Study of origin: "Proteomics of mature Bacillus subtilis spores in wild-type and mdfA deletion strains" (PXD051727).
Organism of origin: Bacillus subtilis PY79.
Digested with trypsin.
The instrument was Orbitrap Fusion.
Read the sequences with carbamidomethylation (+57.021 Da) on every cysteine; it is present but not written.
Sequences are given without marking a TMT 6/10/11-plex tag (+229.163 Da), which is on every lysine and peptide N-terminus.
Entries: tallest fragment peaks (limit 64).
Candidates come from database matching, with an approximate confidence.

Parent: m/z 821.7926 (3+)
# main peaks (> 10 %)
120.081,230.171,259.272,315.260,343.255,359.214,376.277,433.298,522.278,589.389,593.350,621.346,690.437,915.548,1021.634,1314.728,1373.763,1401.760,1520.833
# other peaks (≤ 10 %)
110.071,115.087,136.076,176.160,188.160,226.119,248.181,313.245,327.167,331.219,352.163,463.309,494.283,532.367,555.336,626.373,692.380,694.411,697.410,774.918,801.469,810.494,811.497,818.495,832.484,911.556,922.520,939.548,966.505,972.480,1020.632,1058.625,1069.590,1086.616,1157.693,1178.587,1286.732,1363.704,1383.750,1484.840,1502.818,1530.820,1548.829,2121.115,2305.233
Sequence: IPDRVEFVESFPQTGVGK
Estimated confidence: 99%
Next best: -
Modified residues: only the fixed ones
Elemental formula: C107[13C]8H181N25[15N]2O32
Theoretical neutral mass: 2462.3575 Da
Mass error: -0.6 ppm
Organism: Bacillus subtilis
Precursor neutral mass: 2462.356 Da
Order taken from the database: P2-D3, R4-E6
Fragment ions:
230.171 whole tag
1520.833 a11
1314.728 b9
433.298 y2
690.437 y5
1401.760 b10
915.548 y7
589.389 y4
1373.763 a10
120.081 immonium F
376.277 y1
343.255 b1
315.260 a1
593.350 b8++
939.548 b6
922.520 b6-NH3
1286.732 a9
801.469 y6-NH3
692.380 b10-H2O++
1086.616 b7
532.367 y3
555.336 b3
2121.115 y17
1058.625 a7
1069.590 b7-NH3
818.495 y6
1530.820 b11-H2O
911.556 a6
1548.829 b11
1383.750 b10-H2O
966.505 b15++
774.918 b11++
327.167 int PQT
694.411 b4-NH3
Probable co-eluting peptide: EYVPILAYSK (2+, m/z 820.99): y2 463.309, b2 522.278, b3 621.346, y3 626.373, y4 697.410, y5 810.494, y7 1020.632